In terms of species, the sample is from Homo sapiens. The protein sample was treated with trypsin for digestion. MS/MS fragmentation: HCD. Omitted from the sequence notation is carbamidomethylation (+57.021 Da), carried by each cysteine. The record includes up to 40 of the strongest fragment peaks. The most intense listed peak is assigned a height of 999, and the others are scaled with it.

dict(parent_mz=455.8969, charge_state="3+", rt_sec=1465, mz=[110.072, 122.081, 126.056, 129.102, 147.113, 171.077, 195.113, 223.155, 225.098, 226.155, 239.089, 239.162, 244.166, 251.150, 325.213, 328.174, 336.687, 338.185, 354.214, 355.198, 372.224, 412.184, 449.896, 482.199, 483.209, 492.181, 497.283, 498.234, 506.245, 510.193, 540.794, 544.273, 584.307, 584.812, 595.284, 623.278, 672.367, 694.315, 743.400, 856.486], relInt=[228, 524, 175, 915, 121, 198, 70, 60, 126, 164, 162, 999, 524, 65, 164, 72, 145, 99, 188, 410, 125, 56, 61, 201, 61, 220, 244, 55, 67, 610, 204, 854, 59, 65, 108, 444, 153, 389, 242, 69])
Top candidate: [-17.0265]-QSSSHLAKGDQPK
Estimated confidence: 99%
PTMs: cyclisation to pyroglutamate on the N-terminus; Formula: C57H92N18O21; Calculated monoisotopic mass: 1364.6684 Da; Bond coverage: 9 of 12; Stretches of unproven order: Q1-S2, S4-H5, G9-D10
Assigned peaks:
m/z 110.07: imm H
m/z 129.10: y1-H2O
m/z 147.11: y1
m/z 171.08: a2
m/z 223.16: int. HL-CO
m/z 225.10: int. SH
m/z 226.16: y2-H2O
m/z 244.17: y2
m/z 251.15: int. HL
m/z 328.17: y6-NH3^2
m/z 336.69: y6^2
m/z 338.19: int. SHL
m/z 354.21: y3-H2O
m/z 355.20: y3-NH3
m/z 372.22: y3
m/z 449.90: p-H2O^3
m/z 482.20: a5
m/z 492.18: b5-H2O
m/z 510.19: b5
m/z 540.79: y10^2
m/z 544.27: y5
m/z 584.31: y11^2
m/z 584.81: y11^2 13C
m/z 595.28: a6
m/z 623.28: b6
m/z 672.37: y6
m/z 694.32: b7
m/z 743.40: y7
m/z 856.49: y8